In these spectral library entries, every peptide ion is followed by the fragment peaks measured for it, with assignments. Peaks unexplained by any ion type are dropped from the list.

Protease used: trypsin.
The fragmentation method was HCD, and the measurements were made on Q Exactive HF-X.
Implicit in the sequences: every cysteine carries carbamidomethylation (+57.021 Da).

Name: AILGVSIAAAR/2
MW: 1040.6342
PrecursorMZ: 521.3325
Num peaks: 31
143.12 9 internal LG-CO
157.14 92 a2
171.12 9 internal LG
175.12 10 y1
185.13 63 b2
187.11 2 internal VS
199.18 3 internal IL-CO
201.13 1 internal SI
227.18 3 internal IL
244.13 2 internal GVS
246.16 3 y2
270.18 8 internal LGV
280.21 1 b3-H2O
284.20 2 internal ILG
298.22 6 b3
317.20 7 y3
327.24 3 a4
344.22 2 y7²⁺
355.24 12 b4
357.22 3 internal LGVS
371.21 2 y4-NH3
388.24 24 y4
420.27 2 y9-H2O²⁺
429.27 2 y9²⁺
501.32 26 y5
588.35 85 y6
687.43 21 y7
727.42 1 y8-NH3
744.45 100 y8
839.52 1 y9-H2O
857.53 72 y9
Estimated confidence: 99%

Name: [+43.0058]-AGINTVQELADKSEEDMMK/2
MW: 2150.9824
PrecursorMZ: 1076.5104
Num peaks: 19
129.10 37 y1-H2O
147.11 69 y1
257.16 49 a3
278.16 54 y2
285.16 98 b3
409.20 52 y3
482.24 91 b5-H2O
500.26 67 b5
581.32 81 b6-H2O
869.34 33 y7
997.44 42 y8
1019.49 56 y18²⁺
1068.00 100 p-NH3²⁺
1112.47 37 y9
1183.51 60 y10
1296.59 39 y11
1425.64 34 y12
1536.68 38 y13-NH3
1553.72 47 y13
Estimated confidence: 85%